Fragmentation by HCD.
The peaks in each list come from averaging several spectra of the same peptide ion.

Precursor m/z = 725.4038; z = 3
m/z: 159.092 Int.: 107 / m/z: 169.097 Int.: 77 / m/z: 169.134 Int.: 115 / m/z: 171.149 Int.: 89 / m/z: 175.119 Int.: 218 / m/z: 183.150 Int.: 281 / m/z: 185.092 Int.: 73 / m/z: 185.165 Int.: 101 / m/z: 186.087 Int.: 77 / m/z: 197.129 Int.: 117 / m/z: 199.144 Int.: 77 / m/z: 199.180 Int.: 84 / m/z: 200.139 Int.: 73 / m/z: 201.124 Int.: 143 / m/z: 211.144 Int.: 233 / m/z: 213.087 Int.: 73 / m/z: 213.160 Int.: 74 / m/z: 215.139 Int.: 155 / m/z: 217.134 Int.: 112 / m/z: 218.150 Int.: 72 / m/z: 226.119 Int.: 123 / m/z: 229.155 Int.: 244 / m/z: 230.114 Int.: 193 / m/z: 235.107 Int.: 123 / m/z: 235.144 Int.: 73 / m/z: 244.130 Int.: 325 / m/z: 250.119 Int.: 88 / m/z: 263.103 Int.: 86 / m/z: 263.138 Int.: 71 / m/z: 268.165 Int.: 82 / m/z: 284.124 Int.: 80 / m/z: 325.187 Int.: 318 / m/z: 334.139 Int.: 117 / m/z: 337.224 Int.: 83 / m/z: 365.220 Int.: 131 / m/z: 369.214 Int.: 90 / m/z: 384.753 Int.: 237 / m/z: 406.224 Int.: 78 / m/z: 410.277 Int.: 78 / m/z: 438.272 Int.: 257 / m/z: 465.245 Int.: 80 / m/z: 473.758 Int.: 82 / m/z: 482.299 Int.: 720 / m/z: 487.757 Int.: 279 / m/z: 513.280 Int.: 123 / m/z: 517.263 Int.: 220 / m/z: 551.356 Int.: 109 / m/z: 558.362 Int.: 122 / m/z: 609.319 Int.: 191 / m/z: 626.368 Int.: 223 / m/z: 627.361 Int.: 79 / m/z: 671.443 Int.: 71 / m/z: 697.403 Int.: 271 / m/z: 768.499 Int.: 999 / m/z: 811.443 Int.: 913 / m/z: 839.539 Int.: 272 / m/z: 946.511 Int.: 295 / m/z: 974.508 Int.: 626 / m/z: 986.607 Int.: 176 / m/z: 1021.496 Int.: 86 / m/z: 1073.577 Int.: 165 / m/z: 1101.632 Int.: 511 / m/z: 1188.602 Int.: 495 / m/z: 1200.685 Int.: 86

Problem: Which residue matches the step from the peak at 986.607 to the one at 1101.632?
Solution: For a gap of 115.025, the match is aspartate (D), with residue mass 115.027.

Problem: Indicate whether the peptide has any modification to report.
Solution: No, nothing to report.

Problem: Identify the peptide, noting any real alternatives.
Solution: VRQELANYVDFAPLNLLAK
Probability: 99%

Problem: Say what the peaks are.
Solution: 768.50 y7, 811.44 b7, 974.51 b8, 1101.63 y10, 1188.60 b10, 325.19 internal PLN, 946.51 a8, 183.15 internal PL-CO, 487.76 b8^2, 839.54 y8, 697.40 b6, 438.27 internal PLNL, 384.75 y7^2, 211.14 internal PL, 626.37 b5, 986.61 y9, 1073.58 b9, 201.12 y2-NH3, 513.28 b4, 235.11 internal DF-CO, 558.36 y5, 334.14 internal DFA, 551.36 internal PLNLL, 263.10 internal DF, 627.36 b5+i, 406.22 b7^2, 169.10 internal AP, 186.09 internal AN, 200.14 y2-H2O, 235.14 internal YV-CO, 218.15 y2, 671.44 y6, 263.14 internal YV

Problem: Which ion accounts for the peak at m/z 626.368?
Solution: The peak at m/z 626.368 is b5: the first 5 residues (VRQEL), charge 1+.

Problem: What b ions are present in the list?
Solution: b4, b5, b6, b7, b8, b9 and b10.

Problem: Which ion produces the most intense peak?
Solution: The ion at m/z 768.499 is y7, corresponding to the last 7 residues (PLNLLAK), charge 1+.